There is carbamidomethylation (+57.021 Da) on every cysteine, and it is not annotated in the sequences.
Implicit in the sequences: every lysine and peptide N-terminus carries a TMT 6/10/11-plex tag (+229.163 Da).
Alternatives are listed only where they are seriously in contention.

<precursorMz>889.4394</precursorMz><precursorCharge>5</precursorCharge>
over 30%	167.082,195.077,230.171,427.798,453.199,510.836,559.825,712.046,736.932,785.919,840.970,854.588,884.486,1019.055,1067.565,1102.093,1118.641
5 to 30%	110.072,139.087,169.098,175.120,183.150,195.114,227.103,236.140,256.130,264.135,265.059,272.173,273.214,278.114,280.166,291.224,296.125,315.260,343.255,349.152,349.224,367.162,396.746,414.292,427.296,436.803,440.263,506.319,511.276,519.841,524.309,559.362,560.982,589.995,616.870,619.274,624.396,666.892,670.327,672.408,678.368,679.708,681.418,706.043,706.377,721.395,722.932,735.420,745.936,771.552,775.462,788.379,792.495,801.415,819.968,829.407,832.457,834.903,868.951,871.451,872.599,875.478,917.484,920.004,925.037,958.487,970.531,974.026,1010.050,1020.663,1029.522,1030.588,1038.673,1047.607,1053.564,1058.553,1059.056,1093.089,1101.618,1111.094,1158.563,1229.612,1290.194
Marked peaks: no ion series assigned
Putative IDs: unassigned
Measured neutral mass: 4442.161 Da

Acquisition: Derived from Mus musculus. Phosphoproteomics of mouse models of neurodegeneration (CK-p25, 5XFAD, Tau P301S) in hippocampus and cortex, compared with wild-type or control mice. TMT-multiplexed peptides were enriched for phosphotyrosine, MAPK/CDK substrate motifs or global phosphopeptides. Recorded for this sample: method: TMT labelled, phosphopeptide enrichment, LC-MS/MS. enzyme=trypsin. Fragmentation: HCD.